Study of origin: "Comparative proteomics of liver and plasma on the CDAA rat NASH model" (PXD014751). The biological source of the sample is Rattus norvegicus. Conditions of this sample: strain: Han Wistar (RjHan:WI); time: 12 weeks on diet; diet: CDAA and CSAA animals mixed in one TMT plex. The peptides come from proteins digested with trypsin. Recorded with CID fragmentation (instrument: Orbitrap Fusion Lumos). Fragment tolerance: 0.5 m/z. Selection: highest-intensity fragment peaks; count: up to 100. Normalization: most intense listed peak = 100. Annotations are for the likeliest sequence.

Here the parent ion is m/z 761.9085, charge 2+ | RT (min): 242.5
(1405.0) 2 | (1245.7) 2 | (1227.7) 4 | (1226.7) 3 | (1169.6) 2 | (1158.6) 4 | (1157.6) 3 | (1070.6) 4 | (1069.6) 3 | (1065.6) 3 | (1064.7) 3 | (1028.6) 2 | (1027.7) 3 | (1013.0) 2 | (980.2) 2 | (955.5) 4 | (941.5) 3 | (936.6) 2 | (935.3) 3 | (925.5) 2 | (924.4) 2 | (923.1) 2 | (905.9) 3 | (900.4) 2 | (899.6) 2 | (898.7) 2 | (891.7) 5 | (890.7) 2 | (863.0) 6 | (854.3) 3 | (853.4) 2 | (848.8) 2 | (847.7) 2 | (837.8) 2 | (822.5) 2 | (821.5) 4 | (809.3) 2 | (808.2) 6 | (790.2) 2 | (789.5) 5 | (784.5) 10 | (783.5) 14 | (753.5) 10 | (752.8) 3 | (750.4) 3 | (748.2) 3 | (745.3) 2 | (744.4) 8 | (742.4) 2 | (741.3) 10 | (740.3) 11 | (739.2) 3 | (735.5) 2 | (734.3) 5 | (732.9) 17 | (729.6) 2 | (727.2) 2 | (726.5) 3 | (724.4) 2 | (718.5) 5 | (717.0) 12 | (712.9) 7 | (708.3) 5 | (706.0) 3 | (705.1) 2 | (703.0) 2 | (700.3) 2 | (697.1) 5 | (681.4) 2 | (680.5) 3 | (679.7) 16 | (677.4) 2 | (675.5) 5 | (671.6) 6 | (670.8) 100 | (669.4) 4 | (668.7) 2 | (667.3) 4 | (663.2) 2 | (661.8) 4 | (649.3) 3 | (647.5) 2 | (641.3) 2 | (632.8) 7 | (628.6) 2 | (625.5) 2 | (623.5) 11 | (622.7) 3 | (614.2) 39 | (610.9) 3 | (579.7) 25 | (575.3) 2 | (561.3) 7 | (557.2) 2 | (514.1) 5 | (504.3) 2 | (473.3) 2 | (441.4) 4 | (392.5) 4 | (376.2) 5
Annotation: {"625.5": "y5", "740.3": "y6 +D", "924.4": "y8 +AI", "670.8": "b5", "783.5": "b6 +I", "1157.6": "b9 +DQM", "1226.7": "b10-H2O", "1227.7": "b10-NH3", "671.6": "b5 isotope"}
Best match: (tmt)-GALQAIDQMSLF
Match probability: 60%
Precursor neutral mass: 1521.802 Da